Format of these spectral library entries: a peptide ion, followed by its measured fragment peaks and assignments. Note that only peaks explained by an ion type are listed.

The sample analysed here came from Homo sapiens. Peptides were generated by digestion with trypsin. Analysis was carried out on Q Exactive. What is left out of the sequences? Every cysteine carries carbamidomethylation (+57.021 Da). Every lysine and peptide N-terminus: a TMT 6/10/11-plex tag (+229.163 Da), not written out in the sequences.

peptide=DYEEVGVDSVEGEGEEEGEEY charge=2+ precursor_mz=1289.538
136.0753|12 "Imm-Y"
159.0761|21 "int EG-28"
169.0606|15 "int EG-18"
182.0809|18 "y1"
187.0710|82 "int EG"
230.1700|15 "whole tag"
231.0972|4 "int EE-28"
241.0813|41 "int EE-18"
244.0919|11 "int GEG"
259.0919|27 "int EE"
293.1122|27 "y2-18"
298.1028|44 "int EGE-18"
316.1132|27 "int EGE"
345.1961|45 "b1"
480.2652|17 "a2"
508.2594|21 "b2"
609.3074|16 "a3"
637.3014|55 "b3"
738.3481|26 "a4"
766.3431|100 "b4"
837.4168|14 "a5"
847.3978|4 "b5-18"
865.4107|38 "b5"
922.4324|50 "b6"
993.5097|7 "a7"
1021.5021|16 "b7"
1136.5273|30 "b8"
1205.5510|13 "b9-18"
1223.5603|12 "b9"
Assignment confidence: 99%

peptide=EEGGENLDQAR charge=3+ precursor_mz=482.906
112.0863|8 "Imm-R-17"
115.0496|6 "int GG"
158.0919|27 "y1-17"
159.0756|5 "int EG-28"
175.1184|72 "y1"
187.0708|11 "int EG"
200.1021|6 "int QA"
200.1386|9 "int NL-28"
226.0818|12 "int EN-18"
228.1338|5 "int NL"
229.1287|19 "y2-17"
230.1694|37 "whole tag"
244.0921|22 "int EN"
246.1552|25 "y2"
315.1287|5 "int DQA"
331.2169|26 "a1"
356.2036|11 "y3-18"
357.1872|31 "y3-17"
359.2114|69 "b1"
374.2133|100 "y3"
460.2591|27 "a2"
472.2124|12 "y4-17"
488.2536|67 "b2"
489.2391|78 "y4"
517.2812|6 "a3"
527.2646|13 "b3-18"
545.2751|72 "b3"
574.3016|29 "a4"
584.2859|18 "b4-18"
602.2918|79 "b4"
699.3388|12 "y6-17"
703.3427|44 "a5"
716.3660|12 "y6"
731.3383|54 "b5"
817.3894|9 "a6"
828.3580|4 "b6-17"
845.3797|31 "b6"
Assignment confidence: 99%

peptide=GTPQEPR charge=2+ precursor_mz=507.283
112.0868|9 "Imm-R-17"
158.0920|17 "y1-17"
175.1186|59 "y1"
226.1180|15 "int PQ"
230.1697|24 "whole tag"
254.1605|4 "y2-18"
255.1447|27 "y2-17"
259.1959|3 "a1"
272.1710|100 "y2"
287.1910|14 "b1"
327.1670|2 "int TPQ"
355.1603|12 "int PQE"
360.2436|20 "a2"
370.2292|3 "b2-18"
388.2384|44 "b2"
467.2804|2 "b3-18"
529.2716|8 "y4"
585.3541|15 "a4"
609.2970|4 "y5-17"
613.3493|26 "b4"
626.3231|10 "y5"
714.3961|18 "a5"
742.3917|17 "b5"
Assignment confidence: 99%

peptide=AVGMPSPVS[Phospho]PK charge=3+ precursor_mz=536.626
157.0969|13 "int VG"
167.0812|23 "int PS-18"
169.1331|29 "int PV-28"
185.0917|7 "int PS"
197.1279|8 "int PV"
230.1697|76 "whole tag"
237.1674|15 "y2^2"
271.6779|5 "y3-98^2"
273.2115|14 "a1"
301.2066|36 "b1"
321.2121|10 "y4-98^2"
364.1265|4 "int PVS[Phospho]"
369.7381|10 "y5-98^2"
372.2796|8 "a2"
376.2749|43 "y1"
400.2750|24 "b2"
457.2961|100 "b3"
473.3276|71 "y2"
542.3488|24 "y3-98"
560.3405|39 "a4"
588.3364|90 "b4"
641.4165|20 "y4-98"
685.3902|5 "b5"
738.4688|11 "y5-98"
744.4257|13 "a6"
754.4106|14 "b6-18"
772.4200|17 "b6"
Assignment confidence: 99%

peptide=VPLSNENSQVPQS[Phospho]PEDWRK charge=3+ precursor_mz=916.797
183.1490|8 "int PL-28"
202.0817|5 "int SN"
211.1436|4 "int PL"
216.0977|4 "int SQ"
226.1182|4 "int PQ"
230.1698|100 "whole tag"
244.0921|6 "int NE"
298.1749|4 "int PLS"
301.2432|41 "a1"
329.2380|45 "b1"
342.1288|3 "int PED"
343.1868|3 "int WR"
359.7310|32 "y3^2"
376.2748|18 "y1"
412.2194|5 "int PLSN"
426.2914|3 "b2"
511.3794|4 "a3"
530.2913|18 "y6^2"
539.3745|17 "b3"
541.2604|3 "int PLSNE"
564.8033|9 "y7-98^2"
626.4069|7 "b4"
655.3051|3 "int PLSNEN"
677.3572|24 "y9-98^2"
701.4299|5 "y3-17"
718.4534|29 "y3"
740.4482|9 "b5"
833.4851|4 "y4"
841.4988|4 "a6"
869.4941|9 "b6"
983.5366|5 "b7"
996.4544|4 "y14-17^2"
1059.5730|9 "y6"
1070.5646|3 "b8"
1128.5933|3 "y7-98"
1198.6223|10 "b9"
1297.6891|4 "b10"
1353.7095|24 "y9-98"
Assignment confidence: 99%